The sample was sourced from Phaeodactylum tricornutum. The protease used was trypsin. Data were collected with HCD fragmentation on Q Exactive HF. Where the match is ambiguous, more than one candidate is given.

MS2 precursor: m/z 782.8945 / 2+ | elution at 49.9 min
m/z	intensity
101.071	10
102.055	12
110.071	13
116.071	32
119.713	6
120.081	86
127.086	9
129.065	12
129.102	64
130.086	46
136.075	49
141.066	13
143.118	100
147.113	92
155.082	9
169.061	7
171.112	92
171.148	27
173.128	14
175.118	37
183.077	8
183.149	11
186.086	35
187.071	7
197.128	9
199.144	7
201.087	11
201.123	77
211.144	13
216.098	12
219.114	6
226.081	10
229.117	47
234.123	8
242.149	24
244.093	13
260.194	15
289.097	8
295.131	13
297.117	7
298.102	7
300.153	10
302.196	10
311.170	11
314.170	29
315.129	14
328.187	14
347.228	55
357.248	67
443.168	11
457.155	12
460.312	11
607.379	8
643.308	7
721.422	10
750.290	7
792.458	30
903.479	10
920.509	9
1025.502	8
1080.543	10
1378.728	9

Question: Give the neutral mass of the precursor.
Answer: A neutral mass of 1563.774 Da follows from (m/z − 1.00728) × 2.

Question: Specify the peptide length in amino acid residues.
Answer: The peptide has 14 residues.

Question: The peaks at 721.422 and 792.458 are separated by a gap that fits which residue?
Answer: Observed 71.036, residue mass 71.037, matched to alanine (A).

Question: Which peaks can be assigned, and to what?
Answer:
- Q immonium, 101.071
- E immonium, 102.055
- F immonium, 120.081
- y1-18, 129.102
- y1-17, 130.086
- a2, 143.118
- y1, 147.113
- b2, 171.112
- IS-28 internal, 173.128
- AN internal, 186.086
- IS internal, 201.123
- NE-28 internal, 216.098
- NE-18 internal, 226.081
- b3, 242.149
- NE internal, 244.093
- y2, 260.194
- C[Carbamidomethyl]Q internal, 289.097
- ANE-18 internal, 297.117
- ANE internal, 315.129
- y3, 347.228
- y4, 460.312
- y5, 607.379
- y6, 721.422
- y7, 792.458
- y8-17, 903.479
- y8, 920.509
- y9, 1080.543

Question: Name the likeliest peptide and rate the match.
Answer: {"AVANEC[Carbamidomethyl]QANFISIK": "confident"}

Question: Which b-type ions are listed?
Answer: b2 and b3.

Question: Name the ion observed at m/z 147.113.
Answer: At m/z 147.113: y1, corresponding to the last residue (K), charge 1+.

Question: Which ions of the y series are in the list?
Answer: y1, y2, y3, y4, y5, y6, y7, y8 and y9.